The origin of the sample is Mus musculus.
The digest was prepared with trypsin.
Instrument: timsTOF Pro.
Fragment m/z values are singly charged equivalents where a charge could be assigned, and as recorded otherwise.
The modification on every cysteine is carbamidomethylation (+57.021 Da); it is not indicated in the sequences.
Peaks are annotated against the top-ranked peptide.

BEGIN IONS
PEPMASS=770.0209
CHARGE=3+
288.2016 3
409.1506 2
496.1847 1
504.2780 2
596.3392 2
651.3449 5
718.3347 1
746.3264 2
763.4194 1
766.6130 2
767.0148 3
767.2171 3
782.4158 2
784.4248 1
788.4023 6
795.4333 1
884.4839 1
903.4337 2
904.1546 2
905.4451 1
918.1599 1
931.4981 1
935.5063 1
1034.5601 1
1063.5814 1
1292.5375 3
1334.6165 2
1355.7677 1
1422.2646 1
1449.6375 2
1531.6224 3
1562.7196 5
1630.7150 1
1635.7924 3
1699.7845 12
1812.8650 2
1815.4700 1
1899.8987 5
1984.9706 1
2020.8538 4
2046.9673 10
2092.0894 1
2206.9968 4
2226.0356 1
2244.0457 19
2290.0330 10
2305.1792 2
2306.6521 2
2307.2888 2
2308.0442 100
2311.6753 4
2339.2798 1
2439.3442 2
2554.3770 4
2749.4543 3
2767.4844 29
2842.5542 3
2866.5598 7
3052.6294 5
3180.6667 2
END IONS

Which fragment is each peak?
288.2016 is y2 +LR, 504.2780 is y4 +SE, 651.3449 is y5 +F, 788.4023 is y6 +H, 903.4337 is y7 +D, 1334.6165 is y11, 1449.6375 is y12 +D, 1562.7196 is y13 +L, 1699.7845 is y14 +H, 1812.8650 is y15 +L, 1899.8987 is y16 +S, 2046.9673 is y17 +F, 2206.9968 is y18 +C, 409.1506 is b3 +TCF, 496.1847 is b4 +S, 746.3264 is b6 +LH, 1292.5375 is b11, 2020.8538 is b17, 1635.7924 is y14-CH4SO, 718.3347 is a6, 2308.0442 is precursor

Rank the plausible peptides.
TCFSLHLDGNM[Oxidation]LDHFSELR - 99%

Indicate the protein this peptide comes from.
Clustered mitochondria protein homolog (Cluh, Q5SW19), residues 87 to 105.

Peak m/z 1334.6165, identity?
You are looking at y11 at m/z 1334.6165, which corresponds to the last 11 residues (GNMLDHFSELR), charge 1+.

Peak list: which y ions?
y2, y4, y5, y6, y7, y11, y12, y13, y14, y15, y16, y17 and y18.

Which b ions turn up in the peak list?
b3, b4, b6, b11 and b17.